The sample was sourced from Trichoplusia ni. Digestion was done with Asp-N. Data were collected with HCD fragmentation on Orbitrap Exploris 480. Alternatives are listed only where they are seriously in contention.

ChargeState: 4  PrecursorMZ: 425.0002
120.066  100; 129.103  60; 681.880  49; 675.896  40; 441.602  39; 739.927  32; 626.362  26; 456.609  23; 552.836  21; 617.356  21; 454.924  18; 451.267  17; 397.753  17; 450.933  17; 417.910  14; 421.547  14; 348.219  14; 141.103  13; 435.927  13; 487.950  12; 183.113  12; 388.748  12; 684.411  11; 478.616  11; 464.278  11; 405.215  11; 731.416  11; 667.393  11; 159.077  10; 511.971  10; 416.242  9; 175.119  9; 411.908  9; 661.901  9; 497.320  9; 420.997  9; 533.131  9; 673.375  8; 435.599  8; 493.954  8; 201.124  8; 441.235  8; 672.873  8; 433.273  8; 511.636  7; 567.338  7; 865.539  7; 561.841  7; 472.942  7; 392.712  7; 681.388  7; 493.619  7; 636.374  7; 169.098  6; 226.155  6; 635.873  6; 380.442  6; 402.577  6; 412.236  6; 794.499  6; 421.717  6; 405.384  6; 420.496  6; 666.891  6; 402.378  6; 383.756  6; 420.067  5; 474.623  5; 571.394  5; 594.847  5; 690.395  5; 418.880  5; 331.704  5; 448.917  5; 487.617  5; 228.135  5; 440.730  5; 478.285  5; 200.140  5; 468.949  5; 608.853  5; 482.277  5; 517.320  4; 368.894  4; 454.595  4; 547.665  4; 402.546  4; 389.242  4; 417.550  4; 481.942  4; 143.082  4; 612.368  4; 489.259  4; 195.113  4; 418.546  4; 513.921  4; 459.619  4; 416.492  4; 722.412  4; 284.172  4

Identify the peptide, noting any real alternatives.
APRKNKVAKEEVQVT
Reliability: 99%

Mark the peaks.
120.066 is y1 | 169.098 is b2 | 567.338 is b5 | 284.172 is b5^2 | 348.219 is b6^2 | 794.499 is b7 | 397.753 is b7^2 | 865.539 is b8 | 433.273 is b8^2 | 497.320 is b9^2 | 561.841 is b10^2 | 626.362 is b11^2 | 417.910 is b11^3 | 675.896 is b12^2 | 450.933 is b12^3 | 739.927 is b13^2 | 493.619 is b13^3 | 201.124 is y2-18 | 388.748 is b7-18^2 | 389.242 is b7-17^2 | 552.836 is b10-18^2 | 617.356 is b11-18^2 | 666.891 is b12-18^2 | 731.416 is b13-17^2 | 141.103 is a2 | 420.496 is prec-18^4 | 200.140 is AK internal | 228.135 is VQ internal | 451.267 is b12^3 isotope | 493.954 is b13^3 isotope

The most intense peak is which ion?
The annotation at m/z 120.066 is y1, which stands for the last residue (T), charge 1+.

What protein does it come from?
40S ribosomal protein S14 (LOC113500782, A0A7E5WBC0), residues 2 to 16.

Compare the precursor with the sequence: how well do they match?
theoretical_mz=424.9981; error=+5.0 ppm.

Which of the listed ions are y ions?
y1.